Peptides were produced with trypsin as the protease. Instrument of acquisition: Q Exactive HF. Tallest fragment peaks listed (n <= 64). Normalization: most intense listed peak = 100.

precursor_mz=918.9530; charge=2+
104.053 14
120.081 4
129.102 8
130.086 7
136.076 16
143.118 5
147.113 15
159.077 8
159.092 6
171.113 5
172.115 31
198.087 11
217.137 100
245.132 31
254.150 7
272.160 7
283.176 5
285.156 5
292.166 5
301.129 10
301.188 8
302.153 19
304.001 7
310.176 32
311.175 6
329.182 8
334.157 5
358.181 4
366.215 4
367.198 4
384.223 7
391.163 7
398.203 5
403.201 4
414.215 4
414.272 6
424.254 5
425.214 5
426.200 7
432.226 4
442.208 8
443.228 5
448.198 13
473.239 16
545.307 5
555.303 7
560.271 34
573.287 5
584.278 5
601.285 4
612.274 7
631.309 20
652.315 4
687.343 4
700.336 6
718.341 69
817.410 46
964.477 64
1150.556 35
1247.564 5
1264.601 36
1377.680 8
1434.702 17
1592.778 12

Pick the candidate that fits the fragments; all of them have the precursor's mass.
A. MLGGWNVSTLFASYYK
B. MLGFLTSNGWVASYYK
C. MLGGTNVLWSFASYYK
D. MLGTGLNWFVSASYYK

Answer: D

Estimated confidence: 0.99
Peak identities: y1 (147.113), y2 (310.176), y3 (473.239), y4 (560.271), y5 (631.309), y6 (718.341), y7 (817.410), y8 (964.477), y9 (1150.556), y10 (1264.601), y11 (1377.680), y12 (1434.702), y14 (1592.778), b2 (245.132), b3 (302.153), b4 (403.201), b7 (687.343), y1-H2O (129.102), y1-NH3 (130.086), y2-H2O (292.166), y6-H2O (700.336), y10-NH3 (1247.564), b5-H2O (442.208), a2 (217.137), LG-CO internal (143.118), GT internal (159.077), LG internal (171.113), LGT-H2O internal (254.150), LGT internal (272.160), GLN internal (285.156), NW internal (301.129), LGTG internal (329.182), WF internal (334.157), LNW internal (414.215), NWF internal (448.198), imm(M) (104.053), imm(F) (120.081), imm(Y) (136.076), imm(W) (159.092)